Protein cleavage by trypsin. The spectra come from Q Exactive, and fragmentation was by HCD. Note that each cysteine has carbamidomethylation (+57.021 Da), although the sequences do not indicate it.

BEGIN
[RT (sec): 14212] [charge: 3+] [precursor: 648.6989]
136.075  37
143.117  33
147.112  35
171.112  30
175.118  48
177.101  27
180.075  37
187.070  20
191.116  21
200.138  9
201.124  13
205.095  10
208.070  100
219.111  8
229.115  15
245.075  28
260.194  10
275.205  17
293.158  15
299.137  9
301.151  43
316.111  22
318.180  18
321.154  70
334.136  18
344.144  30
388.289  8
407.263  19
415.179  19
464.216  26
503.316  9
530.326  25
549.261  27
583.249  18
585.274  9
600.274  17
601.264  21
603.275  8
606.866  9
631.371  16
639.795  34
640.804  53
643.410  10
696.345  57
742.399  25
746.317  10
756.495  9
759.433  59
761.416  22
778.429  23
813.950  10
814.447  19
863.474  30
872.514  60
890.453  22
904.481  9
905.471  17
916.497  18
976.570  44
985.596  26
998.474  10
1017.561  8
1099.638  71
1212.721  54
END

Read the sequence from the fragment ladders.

The precursor ion at m/z 648.6989 carries charge 3+, so its neutral mass is 1943.075 Da.

y series (read from the C-terminus; start 19.018, water plus a proton):
y1 147.112: +128.094 = K
y2 275.205: +128.093 = K
y3 388.289: +113.084 = L/I
y4 503.316: +115.027 = D
y5 631.371: +128.055 = Q
y6 759.433: +128.062 = Q
y7 872.514: +113.081 = L/I
y8 985.596: +113.082 = L/I
y9 1099.638: +114.042 = N
y10 1212.721: +113.083 = L/I
What is left from the last y ion to MH+: 731.36 = a gap that this step does not resolve

b series, read from the N-terminus, beginning at a proton (1.007):
b2 171.112: +170.105 = tentatively A + V, or G + L/I, order unknown
b3 318.180: +147.068 = F

Across the two ladders, b 318.180 to the complement of y 1212.721: 414.19 = a gap that this step does not resolve

These singly charged ions give only part of the sequence: (170.105 Da)F(414.19 Da)LNLLQQDLKK. L is written for L/I.

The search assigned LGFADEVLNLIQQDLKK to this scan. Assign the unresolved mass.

170.105 Da is LG, whose residues add up to 170.106.
414.19 Da is ADEV, whose residues add up to 414.175.
The peptide's calculated mass is 1943.073 Da.

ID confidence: very strong, 99%
Assigned peaks:
a2	143.117
y1	147.112
b2	171.112
y2	275.205
internal ADE	316.111
b3	318.180
internal FAD	334.136
internal DEV	344.144
y3	388.289
internal ADEV	415.179
y4	503.316
y10^2	606.866
y5	631.371
y6-17	742.399
y6	759.433
y13^2	778.429
y14^2	813.950
y14^2 isotope	814.447
y7	872.514
y8	985.596
y9	1099.638
y10	1212.721